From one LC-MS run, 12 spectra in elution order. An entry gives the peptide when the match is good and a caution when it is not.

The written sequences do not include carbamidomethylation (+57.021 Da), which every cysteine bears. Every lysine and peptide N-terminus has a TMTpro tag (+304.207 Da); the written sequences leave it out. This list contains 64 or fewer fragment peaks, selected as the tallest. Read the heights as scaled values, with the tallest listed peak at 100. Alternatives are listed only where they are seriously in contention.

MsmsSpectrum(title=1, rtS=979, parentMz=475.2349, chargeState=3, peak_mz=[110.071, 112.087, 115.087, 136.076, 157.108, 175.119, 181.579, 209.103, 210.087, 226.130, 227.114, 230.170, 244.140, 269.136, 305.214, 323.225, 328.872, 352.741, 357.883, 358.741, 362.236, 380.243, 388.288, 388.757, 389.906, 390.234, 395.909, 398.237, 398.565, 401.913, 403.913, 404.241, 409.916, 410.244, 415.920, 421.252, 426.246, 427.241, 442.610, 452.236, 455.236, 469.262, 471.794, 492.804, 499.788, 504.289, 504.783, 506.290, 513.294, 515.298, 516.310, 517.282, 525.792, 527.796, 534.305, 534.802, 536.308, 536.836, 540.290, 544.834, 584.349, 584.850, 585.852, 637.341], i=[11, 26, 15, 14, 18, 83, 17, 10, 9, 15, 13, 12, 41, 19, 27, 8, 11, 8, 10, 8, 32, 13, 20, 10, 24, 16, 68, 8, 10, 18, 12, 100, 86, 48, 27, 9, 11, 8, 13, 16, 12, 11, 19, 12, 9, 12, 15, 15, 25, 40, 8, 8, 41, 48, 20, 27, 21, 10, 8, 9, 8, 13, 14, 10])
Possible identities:
- GLQRS(+79.97)RS(+79.97)R (confidence 0.90)
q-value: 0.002
Explained peaks: {"imm(R-NH3)": 112.087, "y1-H2O": 157.108, "y1": 175.119, "y2-H3PO4": 244.140, "intact tag": 305.214, "b1": 362.236, "b4²⁺": 380.243, "b5-NH3²⁺": 455.236, "b6-H3PO4²⁺": 492.804}

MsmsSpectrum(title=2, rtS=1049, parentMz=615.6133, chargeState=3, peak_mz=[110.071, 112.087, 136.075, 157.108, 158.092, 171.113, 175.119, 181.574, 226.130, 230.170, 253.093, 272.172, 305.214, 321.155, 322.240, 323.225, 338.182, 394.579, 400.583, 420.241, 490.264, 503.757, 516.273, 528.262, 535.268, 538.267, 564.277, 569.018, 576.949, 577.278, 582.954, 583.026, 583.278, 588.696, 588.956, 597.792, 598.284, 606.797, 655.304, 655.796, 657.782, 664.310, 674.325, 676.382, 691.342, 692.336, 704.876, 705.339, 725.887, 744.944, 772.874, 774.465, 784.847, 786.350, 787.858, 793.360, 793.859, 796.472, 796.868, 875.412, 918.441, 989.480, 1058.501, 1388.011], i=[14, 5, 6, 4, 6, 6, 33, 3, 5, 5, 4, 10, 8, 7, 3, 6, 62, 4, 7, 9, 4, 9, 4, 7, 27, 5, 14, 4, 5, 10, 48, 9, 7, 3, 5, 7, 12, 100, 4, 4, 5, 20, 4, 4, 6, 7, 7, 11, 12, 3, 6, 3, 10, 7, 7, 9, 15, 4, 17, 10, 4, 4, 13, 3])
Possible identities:
- DDHS(+79.97)ASRQPEYR (confidence 0.99)
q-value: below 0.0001
Explained peaks: {"imm(H)": 110.071, "imm(R-NH3)": 112.087, "imm(Y)": 136.075, "y1-H2O": 157.108, "y1-NH3": 158.092, "y1": 175.119, "internal DH": 253.093, "intact tag": 305.214, "y2-NH3": 321.155, "y2": 338.182, "b1": 420.241, "y8²⁺": 503.757, "b7-H3PO4²⁺": 528.262, "b2": 535.268, "y9-H3PO4²⁺": 538.267, "y4": 564.277, "precursor-H3PO4³⁺": 582.954, "y10-H3PO4²⁺": 606.797, "y11-H3PO4²⁺": 664.310, "y5-H2O": 674.325, "y5": 692.336, "b10-H3PO4²⁺": 705.339, "y7-NH3": 918.441, "y8-NH3": 989.480}

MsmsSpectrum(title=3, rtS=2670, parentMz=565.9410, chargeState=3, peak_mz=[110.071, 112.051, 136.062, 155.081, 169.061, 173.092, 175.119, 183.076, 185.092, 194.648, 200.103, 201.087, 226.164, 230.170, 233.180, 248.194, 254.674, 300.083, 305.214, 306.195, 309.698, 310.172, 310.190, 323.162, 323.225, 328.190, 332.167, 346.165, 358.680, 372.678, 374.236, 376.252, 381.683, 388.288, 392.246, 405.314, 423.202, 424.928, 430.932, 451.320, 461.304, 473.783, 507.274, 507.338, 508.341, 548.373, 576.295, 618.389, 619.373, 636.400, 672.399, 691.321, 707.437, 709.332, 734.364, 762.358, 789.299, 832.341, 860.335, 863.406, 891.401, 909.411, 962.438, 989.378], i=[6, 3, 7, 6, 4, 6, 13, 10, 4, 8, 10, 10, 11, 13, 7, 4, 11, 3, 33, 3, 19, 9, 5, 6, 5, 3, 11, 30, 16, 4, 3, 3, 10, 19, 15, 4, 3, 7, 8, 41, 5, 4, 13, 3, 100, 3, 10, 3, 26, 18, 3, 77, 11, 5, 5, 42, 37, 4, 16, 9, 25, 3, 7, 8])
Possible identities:
- SDS(+79.97)DAEAQGK (confidence 0.99)
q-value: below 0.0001
Explained peaks: {"internal AE-CO": 173.092, "internal AE-H2O": 183.076, "internal AQ": 200.103, "internal AE": 201.087, "y1²⁺": 226.164, "y2²⁺": 254.674, "intact tag": 305.214, "y3-NH3²⁺": 310.190, "b1": 392.246, "y1": 451.320, "b2": 507.274, "y2": 508.341, "b3-H3PO4": 576.295, "y3-H2O": 618.389, "y3-NH3": 619.373, "y3": 636.400, "b4-H3PO4": 691.321, "y4": 707.437, "b5-H3PO4": 762.358, "b4": 789.299, "a5": 832.341, "b5": 860.335, "b6-H3PO4": 891.401, "b7-H3PO4": 962.438, "b6": 989.378}

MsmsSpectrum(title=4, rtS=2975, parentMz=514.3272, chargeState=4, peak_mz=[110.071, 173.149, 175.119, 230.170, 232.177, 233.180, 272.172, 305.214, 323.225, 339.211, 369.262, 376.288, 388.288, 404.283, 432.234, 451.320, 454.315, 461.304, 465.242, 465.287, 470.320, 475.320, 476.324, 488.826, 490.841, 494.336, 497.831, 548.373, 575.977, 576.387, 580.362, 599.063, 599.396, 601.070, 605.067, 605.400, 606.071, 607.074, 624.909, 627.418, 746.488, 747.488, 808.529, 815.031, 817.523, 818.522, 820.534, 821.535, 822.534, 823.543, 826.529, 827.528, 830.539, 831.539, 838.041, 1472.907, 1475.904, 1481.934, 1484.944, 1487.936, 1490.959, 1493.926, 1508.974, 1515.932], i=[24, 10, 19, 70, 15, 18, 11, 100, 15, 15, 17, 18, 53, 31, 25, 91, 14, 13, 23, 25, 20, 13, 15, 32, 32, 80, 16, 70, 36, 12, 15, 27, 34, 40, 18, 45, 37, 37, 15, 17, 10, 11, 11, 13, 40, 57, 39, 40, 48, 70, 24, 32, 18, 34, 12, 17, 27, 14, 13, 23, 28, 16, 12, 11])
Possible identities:
- VAKS(+79.97)PKK (confidence 0.70)
Explained peaks: {"intact tag": 305.214, "a1": 376.288, "b1": 404.283, "y1": 451.320, "b3²⁺": 454.315, "b2": 475.320, "b4-H3PO4²⁺": 488.826, "y3²⁺": 490.841}

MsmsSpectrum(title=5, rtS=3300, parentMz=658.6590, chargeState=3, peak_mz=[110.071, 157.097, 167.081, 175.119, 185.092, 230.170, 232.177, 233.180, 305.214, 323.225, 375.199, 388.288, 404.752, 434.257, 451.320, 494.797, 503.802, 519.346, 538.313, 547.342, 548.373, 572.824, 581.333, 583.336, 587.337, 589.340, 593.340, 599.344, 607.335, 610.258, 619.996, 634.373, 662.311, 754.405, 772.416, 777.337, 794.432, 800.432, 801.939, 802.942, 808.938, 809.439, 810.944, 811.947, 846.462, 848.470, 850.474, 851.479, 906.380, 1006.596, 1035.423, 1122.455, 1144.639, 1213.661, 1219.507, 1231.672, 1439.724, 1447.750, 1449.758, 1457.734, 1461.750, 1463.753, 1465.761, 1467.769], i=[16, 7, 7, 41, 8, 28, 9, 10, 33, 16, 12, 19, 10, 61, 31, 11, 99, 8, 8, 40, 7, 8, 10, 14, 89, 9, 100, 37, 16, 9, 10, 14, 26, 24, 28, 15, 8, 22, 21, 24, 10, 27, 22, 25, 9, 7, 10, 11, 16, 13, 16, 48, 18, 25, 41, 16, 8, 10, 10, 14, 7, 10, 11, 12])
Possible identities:
- EISS(+79.97)S(+79.97)PTSKNR (confidence 0.95)
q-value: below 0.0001
Explained peaks: {"y1": 175.119, "intact tag": 305.214, "y4²⁺": 404.752, "b1": 434.257, "y6-H2O²⁺": 494.797, "y6²⁺": 503.802, "a2": 519.346, "y7-H3PO4²⁺": 538.313, "b2": 547.342, "b3": 634.373, "y6": 1006.596}

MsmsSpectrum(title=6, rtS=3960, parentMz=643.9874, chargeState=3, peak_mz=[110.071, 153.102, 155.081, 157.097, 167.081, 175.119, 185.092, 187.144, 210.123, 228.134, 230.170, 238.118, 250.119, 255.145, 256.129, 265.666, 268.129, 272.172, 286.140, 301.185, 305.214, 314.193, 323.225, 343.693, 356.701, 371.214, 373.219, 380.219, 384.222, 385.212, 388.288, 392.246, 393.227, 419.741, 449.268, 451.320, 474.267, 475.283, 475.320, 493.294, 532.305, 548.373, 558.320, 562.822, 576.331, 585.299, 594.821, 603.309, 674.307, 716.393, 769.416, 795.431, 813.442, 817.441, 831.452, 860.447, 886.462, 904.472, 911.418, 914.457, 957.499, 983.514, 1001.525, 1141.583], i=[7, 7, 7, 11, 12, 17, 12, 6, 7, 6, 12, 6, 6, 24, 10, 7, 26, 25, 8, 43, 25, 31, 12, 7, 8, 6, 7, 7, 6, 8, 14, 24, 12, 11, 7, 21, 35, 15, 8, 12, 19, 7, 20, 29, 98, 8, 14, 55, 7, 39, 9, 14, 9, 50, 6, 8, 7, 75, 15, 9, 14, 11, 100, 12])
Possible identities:
- STT(+79.97)PGTPSTIETTPR (confidence 0.95)
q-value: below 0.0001
Explained peaks: {"internal PG": 155.081, "internal PS-CO": 157.097, "internal PS-H2O": 167.081, "y1": 175.119, "internal PS": 185.092, "internal PGT-H2O": 238.118, "y2-NH3": 255.145, "internal PGT": 256.129, "internal TPS-H2O": 268.129, "y2": 272.172, "internal TPS": 286.140, "intact tag": 305.214, "y3": 373.219, "b1": 392.246, "y4": 474.267, "b2-H2O": 475.283, "b2": 493.294, "b3-H3PO4": 576.331, "y5-H2O": 585.299, "y5": 603.309, "b3": 674.307, "y6": 716.393, "y7": 817.441, "b6-H3PO4": 831.452, "y8-H2O": 886.462, "y8": 904.472, "b6-H2O": 911.418, "y9-H2O": 983.514, "y9": 1001.525, "y11-H2O": 1141.583}

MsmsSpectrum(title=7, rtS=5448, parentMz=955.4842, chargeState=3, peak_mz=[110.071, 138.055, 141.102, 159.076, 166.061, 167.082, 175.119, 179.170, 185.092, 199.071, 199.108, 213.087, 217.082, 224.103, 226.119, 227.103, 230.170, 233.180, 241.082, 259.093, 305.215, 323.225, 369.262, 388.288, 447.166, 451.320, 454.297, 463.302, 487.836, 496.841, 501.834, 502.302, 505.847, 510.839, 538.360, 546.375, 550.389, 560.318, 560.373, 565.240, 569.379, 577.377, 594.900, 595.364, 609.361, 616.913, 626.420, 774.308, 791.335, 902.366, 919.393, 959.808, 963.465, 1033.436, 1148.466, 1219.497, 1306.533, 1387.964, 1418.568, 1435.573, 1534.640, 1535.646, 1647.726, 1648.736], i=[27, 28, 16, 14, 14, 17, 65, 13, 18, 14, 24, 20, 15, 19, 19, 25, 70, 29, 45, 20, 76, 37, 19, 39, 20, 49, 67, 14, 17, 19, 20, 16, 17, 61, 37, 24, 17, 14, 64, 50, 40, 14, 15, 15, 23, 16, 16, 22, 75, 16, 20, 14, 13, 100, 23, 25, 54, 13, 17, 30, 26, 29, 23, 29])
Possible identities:
- KTS(+79.97)LVIVESADNQPETCER (confidence 0.90)
- KT(+79.97)SLVIVESADNQPETCER (confidence 0.10)
The peaks do not settle the modification site.
Explained peaks, assuming the first: {"internal SA": 159.076, "y1": 175.119, "internal ES-H2O": 199.071, "internal PE-CO": 199.108, "internal ES": 217.082, "internal QP": 226.119, "internal PE": 227.103, "intact tag": 305.215, "b1²⁺": 369.262, "y3-NH3": 447.166, "b3-H3PO4²⁺": 454.297, "b4-H3PO4²⁺": 510.839, "b5-H3PO4²⁺": 560.373, "y4": 565.240, "b5²⁺": 609.361, "b6-H3PO4²⁺": 616.913, "y6-NH3": 774.308, "y6": 791.335, "y7-NH3": 902.366, "y7": 919.393, "y8": 1033.436, "y9": 1148.466, "y10": 1219.497, "y11": 1306.533, "y12": 1435.573, "y13": 1534.640, "y13 M+1": 1535.646, "y14": 1647.726, "y14 M+1": 1648.736}

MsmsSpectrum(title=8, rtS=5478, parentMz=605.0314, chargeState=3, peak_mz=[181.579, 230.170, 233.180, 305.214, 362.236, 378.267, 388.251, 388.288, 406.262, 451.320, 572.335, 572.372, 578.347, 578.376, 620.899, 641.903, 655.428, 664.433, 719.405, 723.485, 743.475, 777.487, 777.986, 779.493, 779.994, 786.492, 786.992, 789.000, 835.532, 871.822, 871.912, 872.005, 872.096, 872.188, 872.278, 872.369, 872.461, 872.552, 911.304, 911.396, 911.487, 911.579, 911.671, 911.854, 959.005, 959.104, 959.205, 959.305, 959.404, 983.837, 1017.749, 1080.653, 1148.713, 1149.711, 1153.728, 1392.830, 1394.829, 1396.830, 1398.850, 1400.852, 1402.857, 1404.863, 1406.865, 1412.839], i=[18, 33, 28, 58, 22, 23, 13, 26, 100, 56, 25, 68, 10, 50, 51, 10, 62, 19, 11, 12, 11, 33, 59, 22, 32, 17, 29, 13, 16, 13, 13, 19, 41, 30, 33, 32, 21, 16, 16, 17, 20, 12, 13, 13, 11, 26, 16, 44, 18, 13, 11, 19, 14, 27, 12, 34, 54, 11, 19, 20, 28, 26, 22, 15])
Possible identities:
- TPS(+79.97)FLKK (confidence 0.98)
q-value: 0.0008
Explained peaks: {"intact tag": 305.214, "a1": 378.267, "b1": 406.262, "y1": 451.320, "b3-H3PO4": 572.335, "precursor-H3PO4³⁺": 572.372, "y6-H3PO4²⁺": 655.428, "b4-H3PO4": 719.405}

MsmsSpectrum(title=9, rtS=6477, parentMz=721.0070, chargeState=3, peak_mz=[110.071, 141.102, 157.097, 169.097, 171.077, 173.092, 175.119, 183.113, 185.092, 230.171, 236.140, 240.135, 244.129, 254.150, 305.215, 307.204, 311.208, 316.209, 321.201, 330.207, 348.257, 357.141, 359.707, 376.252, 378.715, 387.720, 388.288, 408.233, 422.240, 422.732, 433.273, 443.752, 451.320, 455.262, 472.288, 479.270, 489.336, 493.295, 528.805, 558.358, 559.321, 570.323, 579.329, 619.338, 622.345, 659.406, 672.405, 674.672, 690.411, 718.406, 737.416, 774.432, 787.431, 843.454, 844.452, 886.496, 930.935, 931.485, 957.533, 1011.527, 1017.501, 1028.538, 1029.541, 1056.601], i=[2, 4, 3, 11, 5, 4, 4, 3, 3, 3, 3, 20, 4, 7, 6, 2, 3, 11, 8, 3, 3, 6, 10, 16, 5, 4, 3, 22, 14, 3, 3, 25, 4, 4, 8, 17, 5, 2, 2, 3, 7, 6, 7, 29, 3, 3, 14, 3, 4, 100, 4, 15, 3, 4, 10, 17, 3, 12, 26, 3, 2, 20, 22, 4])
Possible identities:
- ALS(+79.97)TDCTPSGDLSPLSR (confidence 0.70)
- ALST(+79.97)DCTPSGDLSPLSR (confidence 0.30)
The peaks do not settle the modification site.
Explained peaks, assuming the first: {"y1": 175.119, "intact tag": 305.215, "a1": 348.257, "internal PSGD": 357.141, "b1": 376.252, "y8²⁺": 422.732, "y4-NH3": 455.262, "y4": 472.288, "b2": 489.336, "b3-H3PO4": 558.358, "y5": 559.321, "b4-H3PO4": 659.406, "y6": 672.405, "b5-H3PO4": 774.432, "y7": 787.431, "y8": 844.452, "y9": 931.485, "y10": 1028.538, "y10 M+1": 1029.541}

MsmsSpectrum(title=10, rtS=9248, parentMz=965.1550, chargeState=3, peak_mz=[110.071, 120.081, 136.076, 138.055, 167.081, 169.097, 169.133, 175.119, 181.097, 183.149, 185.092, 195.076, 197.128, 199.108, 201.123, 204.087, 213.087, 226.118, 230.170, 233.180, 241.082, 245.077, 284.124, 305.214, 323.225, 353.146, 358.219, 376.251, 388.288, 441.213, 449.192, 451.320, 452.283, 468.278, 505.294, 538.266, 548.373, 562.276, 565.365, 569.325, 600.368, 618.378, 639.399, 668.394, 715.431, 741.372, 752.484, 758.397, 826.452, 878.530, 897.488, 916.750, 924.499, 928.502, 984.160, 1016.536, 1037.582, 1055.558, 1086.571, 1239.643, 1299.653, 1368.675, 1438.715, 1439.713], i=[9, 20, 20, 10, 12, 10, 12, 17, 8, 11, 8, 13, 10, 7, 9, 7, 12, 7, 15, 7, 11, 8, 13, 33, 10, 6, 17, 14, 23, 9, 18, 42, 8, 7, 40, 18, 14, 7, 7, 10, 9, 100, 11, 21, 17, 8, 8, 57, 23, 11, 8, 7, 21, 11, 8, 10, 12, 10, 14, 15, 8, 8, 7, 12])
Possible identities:
- AELPPPYTAIAS(+79.97)PDASGIPVINCR (confidence 0.35)
- AELPPPY(+79.97)TAIASPDASGIPVINCR (confidence 0.25)
- AELPPPYT(+79.97)AIASPDASGIPVINCR (confidence 0.25)
The peaks do not settle the modification site.
Explained peaks, assuming the first: {"imm(Y)": 136.076, "y1": 175.119, "internal PDA": 284.124, "intact tag": 305.214, "b1": 376.251, "y3": 449.192, "b2": 505.294, "y4": 562.276, "b3-H2O": 600.368, "b3": 618.378, "b4": 715.431, "y6-NH3": 741.372, "y6": 758.397, "y8": 928.502, "y10": 1086.571, "y14-H3PO4": 1438.715, "y14-H3PO4 M+1": 1439.713}

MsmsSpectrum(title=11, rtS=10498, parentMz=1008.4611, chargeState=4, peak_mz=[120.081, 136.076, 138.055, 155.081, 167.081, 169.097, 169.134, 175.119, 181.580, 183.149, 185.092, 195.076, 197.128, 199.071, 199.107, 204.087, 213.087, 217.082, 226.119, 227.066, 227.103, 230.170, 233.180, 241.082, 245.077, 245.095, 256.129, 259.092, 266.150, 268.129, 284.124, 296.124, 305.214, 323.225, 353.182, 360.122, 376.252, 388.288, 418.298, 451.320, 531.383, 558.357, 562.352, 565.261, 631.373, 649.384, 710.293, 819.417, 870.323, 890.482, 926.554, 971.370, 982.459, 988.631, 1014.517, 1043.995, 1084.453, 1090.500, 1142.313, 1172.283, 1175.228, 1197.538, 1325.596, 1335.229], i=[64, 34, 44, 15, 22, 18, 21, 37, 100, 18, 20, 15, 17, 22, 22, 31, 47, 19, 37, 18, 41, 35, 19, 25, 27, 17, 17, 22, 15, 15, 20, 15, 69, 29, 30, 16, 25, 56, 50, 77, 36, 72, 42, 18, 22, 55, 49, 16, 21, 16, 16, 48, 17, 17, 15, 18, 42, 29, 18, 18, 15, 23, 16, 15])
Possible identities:
- LGT(+79.97)PEANGQEENDLPPGTPDAFAQLLTCPYCDR (confidence 0.90)
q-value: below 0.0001
Explained peaks: {"imm(F)": 120.081, "imm(Y)": 136.076, "y1": 175.119, "internal PGT": 256.129, "internal PDA": 284.124, "intact tag": 305.214, "internal PPGT": 353.182, "b1": 418.298, "b3-H3PO4": 558.357, "internal PPGTPD": 565.261, "y5": 710.293, "y6": 870.323, "y7": 971.370, "y8": 1084.453, "y9": 1197.538, "y10": 1325.596}

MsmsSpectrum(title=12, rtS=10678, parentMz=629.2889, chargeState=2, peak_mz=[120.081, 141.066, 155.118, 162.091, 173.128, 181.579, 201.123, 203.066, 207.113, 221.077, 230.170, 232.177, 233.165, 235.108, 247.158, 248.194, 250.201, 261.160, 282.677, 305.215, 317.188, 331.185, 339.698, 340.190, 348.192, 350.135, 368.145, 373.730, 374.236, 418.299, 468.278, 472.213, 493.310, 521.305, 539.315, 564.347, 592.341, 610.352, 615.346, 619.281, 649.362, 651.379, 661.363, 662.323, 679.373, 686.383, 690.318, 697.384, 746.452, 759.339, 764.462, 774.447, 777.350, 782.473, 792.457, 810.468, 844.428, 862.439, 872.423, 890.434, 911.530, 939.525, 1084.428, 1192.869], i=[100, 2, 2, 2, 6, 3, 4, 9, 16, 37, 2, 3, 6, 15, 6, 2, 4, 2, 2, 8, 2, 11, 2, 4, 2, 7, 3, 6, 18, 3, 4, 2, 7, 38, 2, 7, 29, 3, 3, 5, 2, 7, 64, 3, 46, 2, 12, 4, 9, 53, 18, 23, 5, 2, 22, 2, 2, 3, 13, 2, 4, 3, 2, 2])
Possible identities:
- S(+79.97)FASLFSD (confidence 0.99)
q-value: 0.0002
Explained peaks: {"imm(F)": 120.081, "internal SL-CO": 173.128, "internal SL": 201.123, "y2-H2O": 203.066, "internal FS-CO": 207.113, "y2": 221.077, "internal LF-CO": 233.165, "internal FS": 235.108, "internal LF": 261.160, "intact tag": 305.215, "internal SLF": 348.192, "y3-H2O": 350.135, "y3": 368.145, "b1": 472.213, "b2-H3PO4": 521.305, "b3-H3PO4": 592.341, "b2": 619.281, "a3": 662.323, "b4-H3PO4": 679.373, "b3": 690.318, "b4-H2O": 759.339, "b4": 777.350, "b5-H3PO4": 792.457, "a5": 862.439, "b5-H2O": 872.423, "b5": 890.434, "b6-H3PO4": 939.525}

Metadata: The sample was obtained from Homo sapiens. Organoids were sonicated and digested with trypsin on S-Traps, then labelled in five TMTpro 16-plexes with a pooled reference channel. Peptides were split for high-pH reverse-phase fractionation (8 fractions) and Fe-NTA phosphopeptide enrichment (5 fractions), then analysed on an Orbitrap Fusion Lumos. Recorded for this sample: material: cortical organoids. Proteolysis was carried out with trypsin. Instrument and fragmentation method: Orbitrap Fusion Lumos, HCD.